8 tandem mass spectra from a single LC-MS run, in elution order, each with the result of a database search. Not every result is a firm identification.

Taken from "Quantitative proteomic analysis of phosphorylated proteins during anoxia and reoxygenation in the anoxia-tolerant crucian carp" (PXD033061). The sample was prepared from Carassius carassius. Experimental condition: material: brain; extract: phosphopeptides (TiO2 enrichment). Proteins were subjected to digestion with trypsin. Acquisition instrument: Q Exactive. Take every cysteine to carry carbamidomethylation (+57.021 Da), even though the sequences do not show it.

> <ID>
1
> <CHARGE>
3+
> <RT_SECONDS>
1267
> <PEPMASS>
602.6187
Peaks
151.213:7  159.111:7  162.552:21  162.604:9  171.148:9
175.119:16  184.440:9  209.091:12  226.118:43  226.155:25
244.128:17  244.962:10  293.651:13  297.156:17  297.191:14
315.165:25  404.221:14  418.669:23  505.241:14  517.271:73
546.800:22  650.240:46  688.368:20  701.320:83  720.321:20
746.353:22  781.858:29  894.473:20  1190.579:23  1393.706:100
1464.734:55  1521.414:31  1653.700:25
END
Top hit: DKAPKPGEALDS[Phospho]PTGSR (90%)
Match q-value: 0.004
Ions assigned:
y1 175.12
y5 517.27
y14²⁺ 746.35
y15²⁺ 781.86
b2 244.13
b3 315.17
b9 894.47
y6-H3PO4²⁺ 293.65
y7-H3PO4 701.32
y14-H3PO4 1393.71
y15-H3PO4 1464.73
b2-H2O 226.12
b3-H2O 297.16
internal-PK 226.16
internal-KAP 297.19

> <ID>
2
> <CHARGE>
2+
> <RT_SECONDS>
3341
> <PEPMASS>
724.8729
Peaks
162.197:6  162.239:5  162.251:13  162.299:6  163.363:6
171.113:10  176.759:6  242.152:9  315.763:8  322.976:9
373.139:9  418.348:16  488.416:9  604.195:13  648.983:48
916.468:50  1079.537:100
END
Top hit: IGAQYDQEGNLIK (90%)
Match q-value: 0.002
Ions assigned:
y8 916.47
y9 1079.54
b2 171.11
b3 242.15

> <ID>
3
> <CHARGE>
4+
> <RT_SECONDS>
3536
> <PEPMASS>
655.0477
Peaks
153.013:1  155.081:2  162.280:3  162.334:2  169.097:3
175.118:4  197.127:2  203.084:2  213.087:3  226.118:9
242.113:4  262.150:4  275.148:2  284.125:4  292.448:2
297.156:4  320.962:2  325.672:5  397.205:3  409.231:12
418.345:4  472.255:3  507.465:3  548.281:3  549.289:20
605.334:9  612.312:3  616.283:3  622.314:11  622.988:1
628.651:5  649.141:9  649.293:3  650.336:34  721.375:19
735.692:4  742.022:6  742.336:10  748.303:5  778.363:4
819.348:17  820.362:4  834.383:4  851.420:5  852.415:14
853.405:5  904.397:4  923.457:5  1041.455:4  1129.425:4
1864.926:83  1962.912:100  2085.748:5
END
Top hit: APQPGSPNYCKPDALAMATAS[Phospho]PHR (90%)
Ions assigned:
y1 175.12
y3 409.23
y6 748.30
y7 819.35
b2 169.10
b3 297.16
b12²⁺ 649.29
b14²⁺ 742.34
b16²⁺ 834.38
y5-H3PO4 549.29
y5-H3PO4²⁺ 275.15
y6-H3PO4 650.34
y6-H3PO4²⁺ 325.67
y7-H3PO4 721.38
y8-H3PO4 852.42
y9-H3PO4 923.46
internal-PGS 242.11
internal-PDA 284.13
internal-PDAL 397.21

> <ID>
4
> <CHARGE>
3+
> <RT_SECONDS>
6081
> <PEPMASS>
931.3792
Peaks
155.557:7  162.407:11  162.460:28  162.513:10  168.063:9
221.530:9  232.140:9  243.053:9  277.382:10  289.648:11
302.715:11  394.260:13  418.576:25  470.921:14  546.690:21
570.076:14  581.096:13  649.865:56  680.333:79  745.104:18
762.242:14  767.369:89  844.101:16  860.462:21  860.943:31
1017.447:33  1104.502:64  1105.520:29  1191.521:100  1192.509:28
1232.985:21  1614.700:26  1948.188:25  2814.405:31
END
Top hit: RGS[Phospho]FDATGSGFSM[Oxidation]GFSSSYSPTSYGR (20%) / RGSFDATGS[Phospho]GFSM[Oxidation]GFSSSYSPTSYGR (15%) / RGSFDATGSGFS[Phospho]M[Oxidation]GFSSSYSPTSYGR (15%) / RGSFDAT[Phospho]GSGFSM[Oxidation]GFSSSYSPTSYGR (10%)
Too few site-determining ions to place the modification firmly.
Ions assigned for the leading candidate:
y2 232.14
y6 680.33
y7 767.37
y9 1017.45
y10 1104.50
y11 1191.52

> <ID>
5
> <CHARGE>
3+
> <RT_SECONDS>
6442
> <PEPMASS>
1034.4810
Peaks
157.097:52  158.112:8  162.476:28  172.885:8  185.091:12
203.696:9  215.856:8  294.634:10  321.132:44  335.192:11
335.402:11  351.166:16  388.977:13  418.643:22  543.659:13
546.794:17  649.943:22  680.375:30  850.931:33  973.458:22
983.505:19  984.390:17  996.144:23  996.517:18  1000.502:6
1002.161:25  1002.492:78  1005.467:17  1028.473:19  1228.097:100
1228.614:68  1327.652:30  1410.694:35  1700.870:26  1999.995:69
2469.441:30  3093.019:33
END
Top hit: SPPS[Phospho]PTPADTAPAMPEDNRPSTWALVTSK (75%) / S[Phospho]PPSPTPADTAPAMPEDNRPSTWALVTSK (10%) / SPPSPT[Phospho]PADTAPAMPEDNRPSTWALVTSK (5%)
Too few site-determining ions to place the modification firmly.
Ions assigned for the leading candidate:
y3 335.19
y12²⁺ 680.38
y15 1700.87
y15²⁺ 850.93
y18 2000.00
y18²⁺ 1000.50
y23²⁺ 1228.10
y28³⁺ 1005.47
b2 185.09
b4-H3PO4 351.17
a2 157.10
precursor-H2O³⁺ 1028.47

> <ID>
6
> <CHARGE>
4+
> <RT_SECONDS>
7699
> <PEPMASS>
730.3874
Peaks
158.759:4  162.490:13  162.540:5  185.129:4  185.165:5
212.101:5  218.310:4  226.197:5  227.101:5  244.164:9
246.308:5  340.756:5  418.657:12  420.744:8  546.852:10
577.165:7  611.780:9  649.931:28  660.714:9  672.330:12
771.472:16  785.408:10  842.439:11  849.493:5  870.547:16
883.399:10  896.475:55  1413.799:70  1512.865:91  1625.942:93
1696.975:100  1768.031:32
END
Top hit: KT[Phospho]PESFLGPNAALVDLDSLVSSKPKPK (65%) / KTPES[Phospho]FLGPNAALVDLDSLVSSKPKPK (25%)
Too few site-determining ions to place the modification firmly.
Ions assigned for the leading candidate:
y2 244.16
y7 771.47
y8 870.55
y13 1413.80
y14 1512.87
y15 1625.94
y16 1696.98
y17 1768.03
b7 883.40
b11²⁺ 611.78
b6-H3PO4 672.33
b7-H3PO4 785.41
b8-H3PO4 842.44
internal-AL 185.13
internal-PN 212.10
internal-PE 227.10

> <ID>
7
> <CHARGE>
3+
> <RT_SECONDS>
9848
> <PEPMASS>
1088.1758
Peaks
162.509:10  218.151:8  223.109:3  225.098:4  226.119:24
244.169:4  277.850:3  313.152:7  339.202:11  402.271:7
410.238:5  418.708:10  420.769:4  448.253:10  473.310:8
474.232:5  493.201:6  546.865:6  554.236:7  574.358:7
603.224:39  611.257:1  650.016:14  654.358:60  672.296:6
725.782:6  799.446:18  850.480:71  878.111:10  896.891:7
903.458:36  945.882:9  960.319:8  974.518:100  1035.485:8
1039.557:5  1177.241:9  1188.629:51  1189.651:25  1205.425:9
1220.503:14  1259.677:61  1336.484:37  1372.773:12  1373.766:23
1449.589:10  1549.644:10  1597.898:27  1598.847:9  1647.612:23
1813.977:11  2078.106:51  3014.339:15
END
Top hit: HSHMSS[Phospho]SGSINMLESPQLATLADDVTAALAK (25%) / HSHMSSS[Phospho]GSINMLESPQLATLADDVTAALAK (25%) / HSHMS[Phospho]SSGSINMLESPQLATLADDVTAALAK (20%) / HSHMSSSGS[Phospho]INMLESPQLATLADDVTAALAK (20%)
Too few site-determining ions to place the modification firmly.
Ions assigned for the leading candidate:
y2 218.15
y4 402.27
y5 473.31
y6 574.36
y10 974.52
y12 1188.63
y13 1259.68
y14 1372.77
y16 1597.90
y16²⁺ 799.45
y18 1813.98
b2 225.10
b4 493.20
b11 1205.43
b11²⁺ 603.22
b12 1336.48
b13 1449.59
b17²⁺ 945.88
b9-H2O 960.32
b11-H3PO4²⁺ 554.24
b15-H2O 1647.61
b17-H3PO4²⁺ 896.89
internal-PQ 226.12
internal-SPQ 313.15
internal-PQL 339.20

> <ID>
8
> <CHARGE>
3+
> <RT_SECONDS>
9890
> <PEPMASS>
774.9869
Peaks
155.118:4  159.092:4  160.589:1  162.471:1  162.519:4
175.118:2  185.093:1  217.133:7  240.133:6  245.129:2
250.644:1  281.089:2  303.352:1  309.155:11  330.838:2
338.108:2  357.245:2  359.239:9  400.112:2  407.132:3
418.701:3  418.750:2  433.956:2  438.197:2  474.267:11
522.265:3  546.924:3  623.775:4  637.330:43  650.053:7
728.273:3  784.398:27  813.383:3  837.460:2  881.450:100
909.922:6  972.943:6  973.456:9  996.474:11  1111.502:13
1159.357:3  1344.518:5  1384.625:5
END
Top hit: S[Phospho]LGS[Phospho]PSHLSWDDPFYDIAR (98%)
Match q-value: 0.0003
Ions assigned:
y1 175.12
y3 359.24
y4 474.27
y5 637.33
y6 784.40
y7 881.45
y8 996.47
y9 1111.50
y11 1384.63
y15²⁺ 909.92
b2 281.09
b3 338.11
y17-H3PO4²⁺ 972.94
b3-H3PO4 240.13
b4-H3PO4 407.13
b7-H3PO4 728.27
b12-H3PO4 1344.52
internal-PS 185.09
internal-PF-CO 217.13
internal-PF 245.13
internal-PSHLS 522.27
imm W 159.09